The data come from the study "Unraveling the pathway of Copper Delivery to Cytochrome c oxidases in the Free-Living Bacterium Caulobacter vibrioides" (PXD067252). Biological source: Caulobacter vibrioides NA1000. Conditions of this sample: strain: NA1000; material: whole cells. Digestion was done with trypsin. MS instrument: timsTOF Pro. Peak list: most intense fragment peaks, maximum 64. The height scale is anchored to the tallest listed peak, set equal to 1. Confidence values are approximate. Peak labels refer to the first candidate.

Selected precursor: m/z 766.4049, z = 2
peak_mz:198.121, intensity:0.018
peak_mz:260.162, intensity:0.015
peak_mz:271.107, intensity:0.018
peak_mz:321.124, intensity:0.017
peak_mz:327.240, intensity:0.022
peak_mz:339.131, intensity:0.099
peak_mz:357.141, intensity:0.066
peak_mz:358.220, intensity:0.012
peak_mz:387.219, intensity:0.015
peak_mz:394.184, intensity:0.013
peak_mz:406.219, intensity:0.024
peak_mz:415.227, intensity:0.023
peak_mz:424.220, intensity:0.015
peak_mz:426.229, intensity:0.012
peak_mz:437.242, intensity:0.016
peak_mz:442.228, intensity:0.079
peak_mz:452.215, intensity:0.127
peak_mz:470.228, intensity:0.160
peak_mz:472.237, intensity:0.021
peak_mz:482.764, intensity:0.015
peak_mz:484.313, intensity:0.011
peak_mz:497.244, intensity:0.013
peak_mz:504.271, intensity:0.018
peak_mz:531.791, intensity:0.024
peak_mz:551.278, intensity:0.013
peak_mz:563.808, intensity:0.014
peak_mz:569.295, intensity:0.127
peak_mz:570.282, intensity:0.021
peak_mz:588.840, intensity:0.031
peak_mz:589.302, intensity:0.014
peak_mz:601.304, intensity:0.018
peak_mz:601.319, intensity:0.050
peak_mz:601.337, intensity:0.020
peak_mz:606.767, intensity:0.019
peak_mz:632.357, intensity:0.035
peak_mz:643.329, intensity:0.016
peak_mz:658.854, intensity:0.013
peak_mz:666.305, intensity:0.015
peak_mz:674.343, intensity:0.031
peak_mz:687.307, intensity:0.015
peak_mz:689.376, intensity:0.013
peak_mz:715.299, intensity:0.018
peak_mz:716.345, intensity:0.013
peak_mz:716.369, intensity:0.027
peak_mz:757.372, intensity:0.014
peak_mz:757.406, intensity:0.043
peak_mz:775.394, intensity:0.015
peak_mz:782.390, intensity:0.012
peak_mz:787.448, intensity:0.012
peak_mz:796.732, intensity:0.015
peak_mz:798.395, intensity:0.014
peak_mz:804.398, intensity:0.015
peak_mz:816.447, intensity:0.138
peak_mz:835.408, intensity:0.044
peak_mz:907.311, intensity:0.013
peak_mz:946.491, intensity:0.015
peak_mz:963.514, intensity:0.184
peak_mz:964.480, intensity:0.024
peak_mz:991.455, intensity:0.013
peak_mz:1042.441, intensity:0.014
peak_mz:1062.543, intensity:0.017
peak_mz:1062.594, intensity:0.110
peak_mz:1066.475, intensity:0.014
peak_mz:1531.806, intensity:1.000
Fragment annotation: 1531.81: precursor; 963.51: y(8); 470.23: b(5); 816.45: y(7); 452.22: b(5)-H2O; 569.30: b(6); 1062.59: y(9); 339.13: b(4)-H2O; 442.23: a(5); 357.14: b(4); 601.32: y(5); 757.41: precursor-H2O++; 716.37: b(7); 531.79: y(9)++; 570.28: b(11)-H2O++; 504.27: y(4); 946.49: y(8)-NH3; 551.28: b(6)-H2O
Proposed peptide: (pyro)-EASSIVFSKPEVEK
Conf.: 40%
Lower-ranked matches: something unlisted (prob. 60%)
Precursor neutral mass: 1530.795 Da